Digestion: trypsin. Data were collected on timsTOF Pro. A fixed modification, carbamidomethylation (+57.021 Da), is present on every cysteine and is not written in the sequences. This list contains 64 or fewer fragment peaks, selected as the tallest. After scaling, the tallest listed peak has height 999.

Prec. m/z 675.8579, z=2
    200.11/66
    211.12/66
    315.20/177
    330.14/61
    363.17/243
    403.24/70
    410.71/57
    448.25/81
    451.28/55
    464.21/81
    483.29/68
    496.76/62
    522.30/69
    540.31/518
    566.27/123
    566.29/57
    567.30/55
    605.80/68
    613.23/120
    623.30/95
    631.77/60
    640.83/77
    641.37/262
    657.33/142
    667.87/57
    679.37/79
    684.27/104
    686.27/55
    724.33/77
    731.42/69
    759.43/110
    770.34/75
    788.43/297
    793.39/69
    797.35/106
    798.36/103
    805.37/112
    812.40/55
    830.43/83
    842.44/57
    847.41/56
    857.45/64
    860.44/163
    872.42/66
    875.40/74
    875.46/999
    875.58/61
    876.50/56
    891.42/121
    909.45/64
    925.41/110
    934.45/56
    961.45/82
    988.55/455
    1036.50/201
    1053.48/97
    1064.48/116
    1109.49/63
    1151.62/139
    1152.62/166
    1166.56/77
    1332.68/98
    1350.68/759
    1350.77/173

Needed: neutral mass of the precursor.
1349.701 Da; that is (m/z − 1.00728) times 2.

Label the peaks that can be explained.
y8 at 875.46; y5 at 540.31; y9 at 988.55; y7 at 788.43; y6 at 641.37; b3 at 363.17; y3 at 315.20; y10+i at 1152.62; y10 at 1151.62; b8-NH3 at 891.42; b7-H2O at 793.39; b2 at 200.11; y8-H2O at 857.45; y10-H2O²⁺ at 567.30

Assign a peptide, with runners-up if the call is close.
AQYISFTPQPAK 99%

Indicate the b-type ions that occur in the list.
b2 and b3.

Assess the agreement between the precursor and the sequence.
Using the theoretical m/z of 675.8563, one obtains an error of +2.4 ppm.

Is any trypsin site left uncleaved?
No, none.

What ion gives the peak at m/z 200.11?
m/z 200.11 is assigned as b2, that is, the first 2 residues (AQ), charge 1+.